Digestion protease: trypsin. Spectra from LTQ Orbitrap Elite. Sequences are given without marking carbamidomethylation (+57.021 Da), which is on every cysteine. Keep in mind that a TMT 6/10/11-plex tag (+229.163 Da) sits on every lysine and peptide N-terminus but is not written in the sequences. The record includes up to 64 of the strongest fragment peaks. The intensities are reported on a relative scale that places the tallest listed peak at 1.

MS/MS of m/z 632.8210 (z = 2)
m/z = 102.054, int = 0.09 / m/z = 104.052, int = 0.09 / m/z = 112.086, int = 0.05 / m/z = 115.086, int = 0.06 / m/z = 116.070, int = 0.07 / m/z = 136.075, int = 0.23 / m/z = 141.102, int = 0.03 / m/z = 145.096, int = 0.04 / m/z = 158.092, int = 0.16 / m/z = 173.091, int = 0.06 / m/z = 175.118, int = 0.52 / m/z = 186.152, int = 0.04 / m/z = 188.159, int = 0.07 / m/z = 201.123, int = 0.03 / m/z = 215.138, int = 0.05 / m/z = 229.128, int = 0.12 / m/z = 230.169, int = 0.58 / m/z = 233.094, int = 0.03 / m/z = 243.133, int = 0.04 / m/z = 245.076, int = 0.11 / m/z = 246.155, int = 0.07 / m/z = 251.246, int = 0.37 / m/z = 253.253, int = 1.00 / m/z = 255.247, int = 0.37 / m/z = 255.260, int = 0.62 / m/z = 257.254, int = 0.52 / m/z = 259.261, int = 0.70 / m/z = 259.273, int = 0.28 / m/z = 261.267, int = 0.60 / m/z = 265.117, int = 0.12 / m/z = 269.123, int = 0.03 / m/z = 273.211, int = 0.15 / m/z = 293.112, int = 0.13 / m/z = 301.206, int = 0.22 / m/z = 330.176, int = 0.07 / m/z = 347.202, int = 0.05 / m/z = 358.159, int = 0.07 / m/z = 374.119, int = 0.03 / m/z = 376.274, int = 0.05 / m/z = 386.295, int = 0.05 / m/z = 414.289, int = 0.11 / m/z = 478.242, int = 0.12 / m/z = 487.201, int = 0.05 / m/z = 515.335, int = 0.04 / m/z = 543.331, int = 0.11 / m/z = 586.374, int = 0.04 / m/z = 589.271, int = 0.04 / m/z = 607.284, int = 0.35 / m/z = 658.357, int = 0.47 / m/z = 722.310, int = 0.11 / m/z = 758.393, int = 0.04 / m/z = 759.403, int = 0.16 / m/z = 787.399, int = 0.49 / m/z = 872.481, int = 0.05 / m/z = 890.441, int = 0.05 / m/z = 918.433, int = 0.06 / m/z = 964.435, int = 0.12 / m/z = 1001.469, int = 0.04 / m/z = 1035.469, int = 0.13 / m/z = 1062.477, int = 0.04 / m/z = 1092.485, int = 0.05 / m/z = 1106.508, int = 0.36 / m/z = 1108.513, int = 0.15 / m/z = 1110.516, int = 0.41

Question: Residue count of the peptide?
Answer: Length: 9 residues.

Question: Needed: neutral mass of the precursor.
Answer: Neutral mass: 1263.627 Da; formula: (m/z − 1.00728) × 2.

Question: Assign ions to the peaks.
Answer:
175.118 → y1 +R
246.155 → y2 +A
347.202 → y3 +T
478.242 → y4 +M
607.284 → y5 +E
722.310 → y6 +D
964.435 → y8 +LE
301.206 → b1 +A
414.289 → b2 +L
543.331 → b3 +E
658.357 → b4 +D
787.399 → b5 +E
918.433 → b6 +M
158.092 → y1-NH3
229.128 → y2-NH3
330.176 → y3-NH3
589.271 → y5-H2O
1001.469 → b7-H2O
273.211 → a1
386.295 → a2
515.335 → a3
759.403 → a5
890.441 → a6
358.159 → int LED
374.119 → int EDE
487.201 → int LEDE
102.054 → E immonium
104.052 → M immonium
112.086 → R-NH3 immonium
230.169 → intact tag

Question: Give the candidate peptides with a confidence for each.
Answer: ALEDEMTAR
Probability: 0.99

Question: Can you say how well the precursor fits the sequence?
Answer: Calculation gives m/z 632.8239, hence an error of -4.5 ppm.

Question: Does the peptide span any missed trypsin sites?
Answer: Count: 0.

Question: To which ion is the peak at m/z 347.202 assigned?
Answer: That peak, m/z 347.202, is y3: the last 3 residues (TAR), charge 1+.

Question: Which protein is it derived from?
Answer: Spectrin beta chain (MGAL_10B079156, A0A8B6DFL6), residues 681 to 689; number of other genes with the same peptide: 1.